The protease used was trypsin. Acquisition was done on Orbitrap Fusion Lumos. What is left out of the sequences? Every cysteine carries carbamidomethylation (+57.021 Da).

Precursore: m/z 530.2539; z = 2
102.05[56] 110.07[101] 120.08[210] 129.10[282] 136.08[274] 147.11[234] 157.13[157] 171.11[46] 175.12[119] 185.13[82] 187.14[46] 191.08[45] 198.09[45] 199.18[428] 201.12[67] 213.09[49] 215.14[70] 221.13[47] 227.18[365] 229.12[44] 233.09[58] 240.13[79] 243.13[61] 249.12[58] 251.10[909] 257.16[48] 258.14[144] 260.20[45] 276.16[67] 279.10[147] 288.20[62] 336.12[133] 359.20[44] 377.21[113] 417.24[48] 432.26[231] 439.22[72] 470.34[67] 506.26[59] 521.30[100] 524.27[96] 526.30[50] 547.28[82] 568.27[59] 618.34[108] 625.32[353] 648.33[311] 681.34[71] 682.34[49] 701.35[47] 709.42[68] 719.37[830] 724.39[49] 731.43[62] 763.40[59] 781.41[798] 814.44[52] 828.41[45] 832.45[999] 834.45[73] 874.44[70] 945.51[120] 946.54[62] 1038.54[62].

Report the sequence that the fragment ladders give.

The precursor has m/z 530.2539 and charge 2+, which gives a neutral mass of 1058.493 Da.

y series, read from the C-terminus, beginning at water plus a proton (19.018):
y1 147.11: +128.09 = K
y2 276.16: +129.05 = E
y3 377.21: +101.05 = T
y4 524.27: +147.06 = F
y5 625.32: +101.05 = T
y6 724.39: +99.07 = V
y7 781.41: +57.02 = G
Gap from the last y ion to MH+: 278.09 = a gap, perhaps D + Y, or F + M, or M + M(+15.99)

b series read N-terminus first; origin at a proton (1.007):
b2 279.10: +278.09 = a gap, perhaps D + Y, or F + M, or M + M(+15.99)
b3 336.12: +57.02 = G

From these steps alone: (278.09 Da)GVTFTEK.

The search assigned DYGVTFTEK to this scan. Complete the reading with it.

278.09 Da is DY, whose residues add up to 278.090.
Peptide mass: 1058.492 Da (calculated).

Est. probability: 99%
Fragment matches:
| m/z | ion |
|---|---|
| 147.11 | y1 +K |
| 276.16 | y2 +E |
| 377.21 | y3 +T |
| 524.27 | y4 +F |
| 625.32 | y5 +T |
| 724.39 | y6 +V |
| 781.41 | y7 +G |
| 279.10 | b2 +DY |
| 336.12 | b3 +G |
| 129.10 | y1-H2O |
| 258.14 | y2-H2O |
| 359.20 | y3-H2O |
| 506.26 | y4-H2O |
| 763.40 | y7-H2O |
| 251.10 | a2 |
| 120.08 | immonium F |
| 136.08 | immonium Y |